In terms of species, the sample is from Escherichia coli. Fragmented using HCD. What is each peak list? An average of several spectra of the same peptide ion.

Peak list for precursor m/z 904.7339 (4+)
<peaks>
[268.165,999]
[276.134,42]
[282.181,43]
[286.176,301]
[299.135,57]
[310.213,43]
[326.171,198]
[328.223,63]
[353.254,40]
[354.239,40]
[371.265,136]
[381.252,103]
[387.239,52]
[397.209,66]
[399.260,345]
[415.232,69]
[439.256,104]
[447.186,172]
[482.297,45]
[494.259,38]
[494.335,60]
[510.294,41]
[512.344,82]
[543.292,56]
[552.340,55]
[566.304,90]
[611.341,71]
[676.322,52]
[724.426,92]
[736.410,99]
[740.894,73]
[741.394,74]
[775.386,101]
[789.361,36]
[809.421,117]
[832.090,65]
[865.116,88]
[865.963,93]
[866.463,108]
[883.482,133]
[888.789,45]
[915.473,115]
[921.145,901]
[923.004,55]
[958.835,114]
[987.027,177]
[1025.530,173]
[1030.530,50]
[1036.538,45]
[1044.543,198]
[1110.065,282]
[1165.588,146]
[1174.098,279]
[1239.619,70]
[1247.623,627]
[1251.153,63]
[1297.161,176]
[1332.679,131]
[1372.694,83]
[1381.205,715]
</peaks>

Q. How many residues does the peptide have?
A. It contains 32 residues.

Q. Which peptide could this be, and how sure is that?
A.
- ATLLIETLPAVFQMDEILHALRDHIVGLNC[Carbamidomethyl]GR, 99%

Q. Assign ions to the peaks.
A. b3-H2O = 268.165, internal-FQ = 276.134, internal-LPA = 282.181, b3 = 286.176, internal-TLL-H2O = 310.213, internal-TLL = 328.223, a4 = 371.265, b4-H2O = 381.252, b4 = 399.260, internal-PAVF = 415.232, y13 3+ = 494.259, b5-H2O = 494.335, b5 = 512.344, internal-PAVFQ = 543.292, y6 = 676.322, b7-H2O = 724.426, y13 2+ = 740.894, y13 2+ isotope = 741.394, y7 = 775.386, y14 2+ = 809.421, y21 3+ = 832.090, y22 3+ = 865.116, y15 2+ = 865.963, y15 2+ isotope = 866.463, y23 3+ = 888.789, y24 3+ = 921.145, y25 3+ = 958.835, y17 2+ = 987.027, y9 = 1025.530, y18 2+ = 1044.543, y19 2+ = 1110.065, y20-NH3 2+ = 1165.588, y20 2+ = 1174.098, y21 2+ = 1247.623, y22 2+ = 1297.161, y23 2+ = 1332.679, y24-NH3 2+ = 1372.694, y24 2+ = 1381.205

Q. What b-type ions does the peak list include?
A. b3, b4 and b5.

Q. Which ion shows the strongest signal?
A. m/z 268.165 is b3-H2O: the first 3 residues (ATL), charge 1+ after loss of water.

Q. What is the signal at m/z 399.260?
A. m/z 399.260 is due to b4, that is, the first 4 residues (ATLL), charge 1+.